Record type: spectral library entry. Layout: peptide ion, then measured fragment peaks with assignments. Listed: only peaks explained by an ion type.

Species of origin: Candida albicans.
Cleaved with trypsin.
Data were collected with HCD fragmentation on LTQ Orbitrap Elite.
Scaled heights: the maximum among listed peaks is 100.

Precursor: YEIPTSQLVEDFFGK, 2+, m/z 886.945
101.072 : 8.7 immonium Q
102.056 : 6.9 immonium E
120.082 : 31.2 immonium F
129.103 : 18.1 y1-H2O
130.087 : 6.9 y1-NH3
136.076 : 78.4 immonium Y
147.114 : 16.7 y1
171.114 : 22.0 internal-PT-CO
181.098 : 6.1 internal-PT-H2O
183.150 : 6.1 internal-IP-CO
185.166 : 7.6 internal-LV-CO
186.126 : 4.0 y2-H2O
187.109 : 5.3 y2-NH3
199.109 : 13.8 internal-PT
204.135 : 15.6 y2
211.145 : 8.1 internal-IP
213.161 : 5.8 internal-LV
215.139 : 6.0 internal-EI-CO
216.099 : 5.8 internal-SQ
242.151 : 4.9 internal-QL
243.135 : 4.6 internal-EI
265.120 : 64.9 a2
268.131 : 6.3 internal-PTS-H2O
286.142 : 4.3 internal-PTS
293.115 : 100.0 b2
329.183 : 4.4 internal-SQL
344.148 : 7.0 internal-VED
351.205 : 10.6 y3
406.202 : 4.1 b3
414.200 : 11.7 internal-PTSQ
498.276 : 10.3 y4
527.285 : 13.1 internal-PTSQL
613.302 : 9.1 y5
684.352 : 15.8 y12 2+
740.894 : 4.1 y13 2+
742.345 : 15.0 y6
841.414 : 14.5 y7
954.507 : 10.7 y8
1065.526 : 4.0 y9-NH3
1169.590 : 12.4 y10
1270.648 : 7.5 y11
1271.642 : 8.2 y11 iso1
1367.696 : 34.4 y12
How sure: 99%

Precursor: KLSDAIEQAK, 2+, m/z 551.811
101.072 : 12.1 immonium Q
101.108 : 6.5 a1
102.056 : 4.5 immonium E
129.103 : 100.0 y1-H2O
130.087 : 14.7 y1-NH3
147.114 : 24.2 y1
201.125 : 5.7 y2-NH3
218.151 : 8.5 y2
224.177 : 4.3 b2-H2O
225.161 : 2.7 b2-NH3
242.187 : 6.3 b2
258.147 : 4.7 b5 2+
274.104 : 5.3 internal-SDA
312.195 : 2.4 b3-NH3
328.200 : 3.1 y3-H2O
329.185 : 5.2 y3-NH3
346.211 : 6.3 y3
387.188 : 5.4 internal-LSDA
457.243 : 3.4 y4-H2O
475.254 : 8.0 y4
542.813 : 2.5 precursor-H2O 2+
543.303 : 5.2 precursor-NH3 2+
588.340 : 3.8 y5
659.380 : 9.9 y6
774.409 : 5.1 y7
861.436 : 25.8 y8
974.522 : 12.5 y9
How sure: 99%

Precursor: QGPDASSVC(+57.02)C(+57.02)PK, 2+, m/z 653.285
101.072 : 50.9 a1
129.103 : 100.0 y1-H2O
130.087 : 57.1 y1-NH3
133.044 : 17.0 immonium C(cam)
147.114 : 92.2 y1
158.093 : 18.5 a2
168.078 : 38.4 b2-H2O
169.062 : 13.0 b2-NH3
186.088 : 19.6 b2
226.157 : 14.6 y2-H2O
244.167 : 79.1 y2
266.115 : 51.2 b3-NH3
270.110 : 10.7 internal-GPD
283.140 : 11.6 b3
284.125 : 25.0 internal-PDA
380.159 : 26.3 b4-H2O
381.142 : 82.3 b4-NH3
404.200 : 37.2 y3
451.200 : 12.1 b5-H2O
452.180 : 23.9 b5-NH3
469.199 : 9.2 b5
560.742 : 22.3 y10 2+
564.229 : 44.4 y4
644.278 : 76.7 precursor-H2O 2+
663.296 : 22.3 y5
750.333 : 55.2 y6
837.363 : 96.6 y7
908.401 : 41.9 y8
1023.425 : 25.7 y9
1120.468 : 21.6 y10
1177.501 : 10.9 y11
How sure: 99%

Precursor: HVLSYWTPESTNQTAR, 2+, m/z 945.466
101.072 : 1.7 immonium Q
110.072 : 62.0 immonium H
112.088 : 2.4 immonium R-NH3
136.077 : 4.9 immonium Y
158.094 : 2.4 y1-NH3
159.093 : 2.7 immonium W
175.120 : 15.7 y1
185.167 : 2.1 internal-VL-CO
201.125 : 1.8 internal-LS
209.141 : 100.0 a2
213.161 : 4.3 internal-VL
237.136 : 87.0 b2
243.111 : 2.1 internal-NQ
246.159 : 2.9 y2
332.210 : 41.0 b3-H2O
347.207 : 2.1 y3
350.220 : 17.3 b3
409.257 : 1.7 a4
419.243 : 9.0 b4-H2O
437.254 : 11.0 b4
475.266 : 1.4 y4
582.309 : 10.1 b5-H2O
589.309 : 2.0 y5
600.316 : 8.8 b5
758.403 : 5.9 a6
777.391 : 9.8 y7
786.398 : 7.0 b6
859.451 : 1.8 a7
869.442 : 3.6 b7-H2O
887.447 : 6.4 b7
936.460 : 4.6 precursor-H2O 2+
986.463 : 3.6 y9-NH3
1003.486 : 47.7 y9
1104.535 : 29.4 y10
1273.593 : 1.6 y11-NH3
1290.617 : 33.5 y11
1453.684 : 15.3 y12
1522.689 : 2.2 y13-H2O
1523.691 : 2.7 y13-NH3
1540.712 : 26.1 y13
1635.792 : 2.1 y14-H2O
1636.767 : 3.0 y14-NH3
1653.798 : 46.1 y14
1752.861 : 4.1 y15
1753.855 : 5.0 y15 iso1
How sure: 99%